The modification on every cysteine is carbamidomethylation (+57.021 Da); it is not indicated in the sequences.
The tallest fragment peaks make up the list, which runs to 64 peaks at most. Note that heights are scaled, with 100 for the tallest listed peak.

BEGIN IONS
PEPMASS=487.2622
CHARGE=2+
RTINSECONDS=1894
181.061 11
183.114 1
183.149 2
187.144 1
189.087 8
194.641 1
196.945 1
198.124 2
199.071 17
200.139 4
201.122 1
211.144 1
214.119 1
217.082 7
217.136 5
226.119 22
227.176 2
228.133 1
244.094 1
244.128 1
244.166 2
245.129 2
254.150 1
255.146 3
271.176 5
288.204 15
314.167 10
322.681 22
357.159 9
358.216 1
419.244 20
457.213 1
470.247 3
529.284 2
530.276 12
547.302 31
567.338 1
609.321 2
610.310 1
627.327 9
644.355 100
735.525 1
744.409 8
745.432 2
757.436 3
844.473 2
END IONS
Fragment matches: y5 644.355, y4 547.302, int(PQ) 226.119, y5++ 322.681, y3 419.244, b2-H2O 199.071, y2 288.204, y4-NH3 530.276, y5-NH3++ 314.167, int(PQM) 357.159, y5-NH3 627.327, a2 189.087, b2 217.082, y2-NH3 271.176, int(ML-CO) 217.136, y6 757.436, int(LPQM) 470.247, y7 844.473, int(PQ-CO) 198.124, int(ML) 245.129, int(LP-CO) 183.149, int(LP) 211.144, int(SL-H2O) 183.114, int(SL) 201.122
Rank 1: ESLPQMLR
P(correct): 0.99
PTMs: none
Chemical formula: C41H72N12O13S
Monoisotopic mass: 972.5063 Da
Matched intensity: 86%

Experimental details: Protease: trypsin. Fragmentation by HCD; spectra measured on Q Exactive.